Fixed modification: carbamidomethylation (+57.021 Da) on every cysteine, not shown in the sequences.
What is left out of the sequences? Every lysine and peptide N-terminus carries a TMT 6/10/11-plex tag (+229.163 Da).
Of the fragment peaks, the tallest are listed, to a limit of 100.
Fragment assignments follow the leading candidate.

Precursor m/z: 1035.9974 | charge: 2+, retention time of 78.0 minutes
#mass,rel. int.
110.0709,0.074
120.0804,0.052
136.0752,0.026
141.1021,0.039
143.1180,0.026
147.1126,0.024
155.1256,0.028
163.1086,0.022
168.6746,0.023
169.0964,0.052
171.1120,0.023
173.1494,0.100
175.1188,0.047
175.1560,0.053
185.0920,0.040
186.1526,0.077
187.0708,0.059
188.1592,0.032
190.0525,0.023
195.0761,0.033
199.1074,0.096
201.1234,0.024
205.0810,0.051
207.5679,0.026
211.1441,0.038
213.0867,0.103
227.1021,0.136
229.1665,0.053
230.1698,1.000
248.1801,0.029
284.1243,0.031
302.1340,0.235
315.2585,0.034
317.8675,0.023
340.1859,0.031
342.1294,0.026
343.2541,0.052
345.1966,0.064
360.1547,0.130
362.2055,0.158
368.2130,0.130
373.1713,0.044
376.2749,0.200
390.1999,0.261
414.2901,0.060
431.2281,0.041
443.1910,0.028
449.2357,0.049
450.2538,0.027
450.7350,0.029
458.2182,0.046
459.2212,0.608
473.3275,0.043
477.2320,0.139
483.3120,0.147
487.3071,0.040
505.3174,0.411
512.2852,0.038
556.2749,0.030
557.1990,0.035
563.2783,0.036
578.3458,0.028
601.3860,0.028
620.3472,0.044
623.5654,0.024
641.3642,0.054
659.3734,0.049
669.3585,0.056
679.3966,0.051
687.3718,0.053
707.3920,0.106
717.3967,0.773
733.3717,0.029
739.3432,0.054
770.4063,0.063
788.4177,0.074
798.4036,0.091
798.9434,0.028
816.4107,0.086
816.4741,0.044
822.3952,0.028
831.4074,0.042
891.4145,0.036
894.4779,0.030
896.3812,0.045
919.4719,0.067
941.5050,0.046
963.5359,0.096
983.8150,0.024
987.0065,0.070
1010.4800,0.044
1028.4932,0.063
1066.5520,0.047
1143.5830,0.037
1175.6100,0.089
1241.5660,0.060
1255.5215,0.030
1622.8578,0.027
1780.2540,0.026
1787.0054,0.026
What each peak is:
* 376.2749 = y1
* 505.3174 = y2
* 620.3472 = y3
* 717.3967 = y4
* 816.4741 = y5
* 963.5359 = y6
* 1175.6100 = y8
* 390.1999 = b1
* 557.1990 = b2
* 896.3812 = b5
* 1255.5215 = b8
* 487.3071 = y2-H2O
* 459.2212 = b2-H3PO4
* 556.2749 = b3-H3PO4
* 669.3585 = b4-H3PO4
* 798.4036 = b5-H3PO4
* 1010.4800 = b7-H3PO4
* 362.2055 = a1
* 987.0065 = p-H3PO4++
* 340.1859 = internal-PLE
* 342.1294 = internal-EPD
* 360.1547 = internal-PDF
* 120.0804 = immonium F
* 230.1698 = whole tag
Match: CS[Phospho]PLEPDFVPDEK
Posterior probability: 99%
Molecular formula: C83[13C]8H142N17[15N]2O31PS | Matched intensity: 53% | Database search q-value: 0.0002 | Protein's organism: Homo sapiens | Residues the ladder does not order: P3-E5, P6-D7

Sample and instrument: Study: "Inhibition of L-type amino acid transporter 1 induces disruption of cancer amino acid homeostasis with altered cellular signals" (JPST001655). The sample under study is from Homo sapiens. Sample details: material: biliary tract cancer cells; strain: KKU-100; time: 15 min; extract: Fe(III)-IMAC phosphopeptide enrichment. Protein digestion was performed with trypsin. Mass spectrometer: Q Exactive.